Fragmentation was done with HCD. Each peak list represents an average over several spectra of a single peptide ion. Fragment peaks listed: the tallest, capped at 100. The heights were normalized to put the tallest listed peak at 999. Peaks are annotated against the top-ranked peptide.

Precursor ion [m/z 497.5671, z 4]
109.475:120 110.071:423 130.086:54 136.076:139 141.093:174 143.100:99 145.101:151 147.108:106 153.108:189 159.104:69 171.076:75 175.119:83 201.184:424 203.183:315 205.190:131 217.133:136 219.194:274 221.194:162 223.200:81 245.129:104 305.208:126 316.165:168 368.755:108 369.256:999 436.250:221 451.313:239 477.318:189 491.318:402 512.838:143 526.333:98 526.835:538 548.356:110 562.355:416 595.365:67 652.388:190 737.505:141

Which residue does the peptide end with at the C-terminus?
K = lysine.

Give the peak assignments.
y1 +K[iTRAQ8plex]	451.31
y3 +GS	595.37
y4 +G	652.39
b1 +[iTRAQ8plex]-K[iTRAQ8plex]	737.51
b1++	369.26
b3++ +PF	491.32
b4++ +A	526.84
b5++ +A	562.36
int(PF-CO)	217.13
int(PF)	245.13
int(PFA)	316.17
intact tag	305.21

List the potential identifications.
[iTRAQ8plex]-K[iTRAQ8plex]PFAAIVGGSK[iTRAQ8plex]
P(correct): 99%